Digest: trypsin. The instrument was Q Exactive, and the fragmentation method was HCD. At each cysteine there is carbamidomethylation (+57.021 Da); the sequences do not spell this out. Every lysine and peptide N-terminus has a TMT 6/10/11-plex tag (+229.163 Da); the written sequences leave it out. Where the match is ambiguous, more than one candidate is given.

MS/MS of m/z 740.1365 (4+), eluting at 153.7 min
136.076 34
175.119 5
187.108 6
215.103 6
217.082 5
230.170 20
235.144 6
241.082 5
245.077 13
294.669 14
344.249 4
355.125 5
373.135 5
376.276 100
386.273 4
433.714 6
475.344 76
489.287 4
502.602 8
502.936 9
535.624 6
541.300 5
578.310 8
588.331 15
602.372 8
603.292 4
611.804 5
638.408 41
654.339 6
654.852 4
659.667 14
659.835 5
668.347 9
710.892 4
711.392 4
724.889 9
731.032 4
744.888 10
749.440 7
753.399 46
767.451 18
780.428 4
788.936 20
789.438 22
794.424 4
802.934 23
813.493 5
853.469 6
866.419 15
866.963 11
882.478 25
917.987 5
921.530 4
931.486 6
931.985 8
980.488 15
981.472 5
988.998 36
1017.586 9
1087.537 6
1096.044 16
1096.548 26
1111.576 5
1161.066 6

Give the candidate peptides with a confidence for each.
- RSDYDREALLGVQEDVDEYVK | very strong, 99%

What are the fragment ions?
imm. Y: 136.08
int(DV-28): 187.11
int(DV): 215.10
int(ED-28): 217.08
intact tag: 230.17
int(ED): 245.08
b3^2: 294.67
int(QED-18): 355.13
int(QED): 373.14
y1: 376.28
b1: 386.27
b5^2: 433.71
y2: 475.34
b11^3: 502.60
b11^3 isotope: 502.94
b12^3: 535.62
b13^3: 578.31
b3: 588.33
b8-17^2: 603.29
b8^2: 611.80
y3: 638.41
b15^3: 659.67
b9-17^2: 659.84
b9^2: 668.35
b10^2: 724.89
b17^3: 731.03
b11-17^2: 744.89
y4-18: 749.44
b11^2: 753.40
y4: 767.45
b12-17^2: 794.42
b12^2: 802.93
b5: 866.42
b13^2: 866.96
y5: 882.48
b14^2: 931.49
b14^2 isotope: 931.99
b15-17^2: 980.49
b15^2: 989.00
b17-17^2: 1087.54
b17^2: 1096.04
b17^2 isotope: 1096.55

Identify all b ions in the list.
b1, b3, b5, b8, b9, b10, b11, b12, b13, b14, b15 and b17.